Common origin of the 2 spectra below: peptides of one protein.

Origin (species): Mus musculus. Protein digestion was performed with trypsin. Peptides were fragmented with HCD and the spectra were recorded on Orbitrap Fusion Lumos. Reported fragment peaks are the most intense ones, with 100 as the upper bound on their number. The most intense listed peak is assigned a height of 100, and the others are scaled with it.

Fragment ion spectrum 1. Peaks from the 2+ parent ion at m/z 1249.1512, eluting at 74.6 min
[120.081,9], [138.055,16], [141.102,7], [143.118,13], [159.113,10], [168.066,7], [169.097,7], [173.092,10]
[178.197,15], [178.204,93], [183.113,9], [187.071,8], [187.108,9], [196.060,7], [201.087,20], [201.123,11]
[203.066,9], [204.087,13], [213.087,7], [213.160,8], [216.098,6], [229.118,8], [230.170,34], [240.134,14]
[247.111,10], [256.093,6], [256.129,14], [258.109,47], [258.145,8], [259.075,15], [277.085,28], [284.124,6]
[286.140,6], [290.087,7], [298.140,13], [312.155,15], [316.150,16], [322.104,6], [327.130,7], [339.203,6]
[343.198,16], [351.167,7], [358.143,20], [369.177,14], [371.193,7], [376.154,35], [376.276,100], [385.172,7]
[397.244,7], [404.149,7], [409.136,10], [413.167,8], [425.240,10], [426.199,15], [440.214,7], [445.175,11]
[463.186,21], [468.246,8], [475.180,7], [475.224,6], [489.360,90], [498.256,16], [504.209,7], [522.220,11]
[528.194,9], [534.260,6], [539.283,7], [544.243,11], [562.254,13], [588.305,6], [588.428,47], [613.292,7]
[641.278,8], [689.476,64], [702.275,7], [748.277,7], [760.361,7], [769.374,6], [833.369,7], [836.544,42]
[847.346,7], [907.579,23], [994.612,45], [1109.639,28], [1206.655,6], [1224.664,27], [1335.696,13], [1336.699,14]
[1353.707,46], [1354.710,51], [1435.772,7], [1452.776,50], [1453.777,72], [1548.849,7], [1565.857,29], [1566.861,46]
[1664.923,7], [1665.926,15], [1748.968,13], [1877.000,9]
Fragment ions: Imm-F (120.08), int. SV-CO (159.11), int. SV-H2O (169.10), a2+ (173.09), int. IS-H2O (183.11), int. EG (187.07), int. SV (187.11), b2+ (201.09), int. IS (201.12), int. DS (203.07), int. VI (213.16), int. VE (229.12), cleaved tag (230.17), int. GIS-H2O (240.13), int. M[Oxidation]V (247.11), b3+ (258.11), int. GIS (258.15), int. EM[Oxidation]-H2O (259.08), int. EM[Oxidation] (277.09), int. SVE-H2O (298.14), int. SVE (316.15), a4+ (343.20), int. VEM[Oxidation]-H2O (358.14), b4+ (371.19), int. VEM[Oxidation] (376.15), y1+ (376.28), b5-H2O+ (440.21), int. SVEM[Oxidation] (463.19), int. VEM[Oxidation]V (475.22), y2+ (489.36), b6-H2O+ (539.28), y3+ (588.43), y4+ (689.48), b8-CH4SO+ (769.37), b8+ (833.37), y5+ (836.54), y6+ (907.58), y7+ (994.61), y8+ (1109.64), y9-H2O+ (1206.66), y9+ (1224.66), y10-H2O+ (1335.70), y10-H2O+ 13C (1336.70), y10+ (1353.71), y10+ 13C (1354.71), y11+ (1452.78), y11+ 13C (1453.78), y12+ (1565.86), y12+ 13C (1566.86), y13+ (1664.92), y15-CH4SO+ (1877.00)
Possible peptides:
- AEGISVEM[Oxidation]VIVEDDSAFTVLK[TMT6plex] | 0.99

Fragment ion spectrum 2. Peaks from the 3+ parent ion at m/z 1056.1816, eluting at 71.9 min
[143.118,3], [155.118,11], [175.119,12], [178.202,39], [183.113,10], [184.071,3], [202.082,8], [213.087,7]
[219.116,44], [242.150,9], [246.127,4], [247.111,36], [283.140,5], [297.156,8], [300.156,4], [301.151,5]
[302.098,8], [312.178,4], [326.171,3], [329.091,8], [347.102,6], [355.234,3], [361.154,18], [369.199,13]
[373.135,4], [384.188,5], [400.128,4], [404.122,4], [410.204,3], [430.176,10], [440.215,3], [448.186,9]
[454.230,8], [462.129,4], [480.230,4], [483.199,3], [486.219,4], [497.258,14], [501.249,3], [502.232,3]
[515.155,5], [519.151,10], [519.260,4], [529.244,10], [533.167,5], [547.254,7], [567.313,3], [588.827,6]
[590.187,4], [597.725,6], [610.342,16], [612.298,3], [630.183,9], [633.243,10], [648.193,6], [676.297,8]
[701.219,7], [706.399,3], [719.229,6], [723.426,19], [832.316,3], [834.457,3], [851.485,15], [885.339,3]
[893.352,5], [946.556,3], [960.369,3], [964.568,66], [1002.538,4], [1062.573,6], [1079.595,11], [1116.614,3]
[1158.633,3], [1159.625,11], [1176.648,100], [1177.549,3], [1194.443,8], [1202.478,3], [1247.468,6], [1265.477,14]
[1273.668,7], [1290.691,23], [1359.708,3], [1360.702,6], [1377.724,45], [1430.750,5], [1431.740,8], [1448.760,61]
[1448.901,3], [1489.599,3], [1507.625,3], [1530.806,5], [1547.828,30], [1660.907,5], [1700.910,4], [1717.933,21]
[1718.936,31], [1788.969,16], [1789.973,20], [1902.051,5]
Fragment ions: y1+ (175.12), b2-CH4SO+ (183.11), int. NS-H2O (184.07), int. NS (202.08), int. PD (213.09), a2+ (219.12), int. LQ (242.15), b2+ (247.11), int. VNS-H2O (283.14), b3-CH4SO+ (297.16), int. DAL (300.16), int. VNS (301.15), int. ADD (302.10), y2+ (312.18), int. PDL (326.17), int. EGC[Carbamidomethyl]-H2O (329.09), int. EGC[Carbamidomethyl] (347.10), int. LQL (355.23), b3+ (361.15), y3+ (369.20), int. ADDA (373.14), b4-CH4SO+ (384.19), int. GC[Carbamidomethyl]AD (404.12), b4-H2O+ (430.18), int. NPDL (440.22), b4+ (448.19), int. PDLQ (454.23), int. C[Carbamidomethyl]ADD (462.13), y4-NH3+ (480.23), y4+ (497.26), a5+ (519.26), b5-H2O+ (529.24), b5+ (547.25), int. PDLQL (567.31), y10++ (588.83), y5+ (610.34), b6-CH4SO+ (612.30), b6+ (676.30), y6-NH3+ (706.40), y6+ (723.43), y7-NH3+ (834.46), y7+ (851.49), b8+ (893.35), y8+ (964.57), y9-NH3+ (1062.57), y9+ (1079.60), y10-H2O+ (1158.63), y10-NH3+ (1159.63), y10+ (1176.65), b11+ (1194.44), b12-H2O+ (1247.47), b12+ (1265.48), y11-NH3+ (1273.67), y11+ (1290.69), y12-H2O+ (1359.71), y12-NH3+ (1360.70), y12+ (1377.72), y13-H2O+ (1430.75), y13-NH3+ (1431.74), y13+ (1448.76), b15-NH3+ (1489.60), y14-NH3+ (1530.81), y14+ (1547.83), y15+ (1660.91), y16-NH3+ (1700.91), y16+ (1717.93), y16+ 13C (1718.94), y17+ (1788.97), y17+ 13C (1789.97), y18+ (1902.05)
Possible peptides:
- M[Oxidation]VNSVEGC[Carbamidomethyl]ADDALAGLVASNPDLQLLQGHR | 0.99

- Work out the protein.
  Triokinase/FMN cyclase (Tkfc, Q8VC30).

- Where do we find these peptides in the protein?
  MVNSVEGCADDALAGLVASNPDLQLLQGHR (6-35), AEGISVEMVIVEDDSAFTVLK (127-147).

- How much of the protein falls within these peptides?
  51 of 578 residues (9%).